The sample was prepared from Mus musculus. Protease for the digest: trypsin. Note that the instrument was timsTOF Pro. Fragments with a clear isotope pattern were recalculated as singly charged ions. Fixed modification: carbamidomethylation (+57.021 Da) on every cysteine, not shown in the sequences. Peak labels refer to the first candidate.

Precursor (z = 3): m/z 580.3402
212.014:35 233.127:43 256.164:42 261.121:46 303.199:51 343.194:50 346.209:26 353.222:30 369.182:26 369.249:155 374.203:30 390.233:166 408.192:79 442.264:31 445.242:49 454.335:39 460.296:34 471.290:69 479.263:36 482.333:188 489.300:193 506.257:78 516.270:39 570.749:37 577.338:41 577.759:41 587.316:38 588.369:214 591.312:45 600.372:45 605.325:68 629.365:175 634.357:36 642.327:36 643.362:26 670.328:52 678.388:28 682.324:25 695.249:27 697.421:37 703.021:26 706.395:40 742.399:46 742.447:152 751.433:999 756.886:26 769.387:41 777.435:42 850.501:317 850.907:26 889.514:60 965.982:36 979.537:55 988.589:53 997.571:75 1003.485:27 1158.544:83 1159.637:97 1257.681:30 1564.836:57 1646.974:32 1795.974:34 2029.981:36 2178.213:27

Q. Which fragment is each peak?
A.
y3 303.20
y4 390.23
y5 489.30
y6 588.37
y7 751.43
y8 850.50
y9 997.57
y11 1257.68
b3 256.16
b4 369.25
b5 482.33
b7 742.45
b8 889.51
b9 988.59
y5-H2O 471.29
a5 454.34
internal PY-CO 233.13
internal PY 261.12
internal VVSG 343.19
internal LPY 374.20
internal PYF 408.19
internal PYFVYV 769.39

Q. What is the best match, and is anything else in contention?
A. IAALLPYFVYVVSGVK (0.99)

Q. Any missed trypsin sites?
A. No missed sites.

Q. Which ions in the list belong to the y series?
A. y3, y4, y5, y6, y7, y8, y9 and y11.

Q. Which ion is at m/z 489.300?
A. m/z 489.300 = y5; the last 5 residues (VSGVK), charge 1+.